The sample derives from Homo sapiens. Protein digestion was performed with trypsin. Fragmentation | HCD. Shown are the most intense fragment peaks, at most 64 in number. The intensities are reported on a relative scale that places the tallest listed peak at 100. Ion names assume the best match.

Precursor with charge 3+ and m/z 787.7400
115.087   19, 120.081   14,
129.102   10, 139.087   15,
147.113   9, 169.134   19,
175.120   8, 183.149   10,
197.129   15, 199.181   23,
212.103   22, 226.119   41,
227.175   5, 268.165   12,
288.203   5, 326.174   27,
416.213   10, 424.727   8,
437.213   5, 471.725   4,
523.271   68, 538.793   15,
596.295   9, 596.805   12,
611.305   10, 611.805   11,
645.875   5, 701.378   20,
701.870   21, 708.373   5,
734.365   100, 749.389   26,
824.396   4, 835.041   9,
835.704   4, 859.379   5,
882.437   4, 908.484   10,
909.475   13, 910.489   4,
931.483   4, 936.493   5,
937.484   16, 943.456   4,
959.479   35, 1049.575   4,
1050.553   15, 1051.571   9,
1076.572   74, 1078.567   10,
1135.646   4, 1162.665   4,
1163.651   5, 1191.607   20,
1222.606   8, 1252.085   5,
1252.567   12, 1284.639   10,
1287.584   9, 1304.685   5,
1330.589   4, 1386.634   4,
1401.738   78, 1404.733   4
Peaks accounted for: y12 1401.738; y9 1076.572; PID internal 326.174; y12 2+ 701.378; y10 1191.607; y9 2+ 538.793; immonium F 120.081; y7 908.484; y10 2+ 596.295; y1 175.120; y11 1304.685; PNPQ internal 437.213; y5 708.373
Putative peptide: (ac)-PMGPVPNPQPIDPASLEEFKR (90%)
Calculated monoisotopic mass: 2360.1835 Da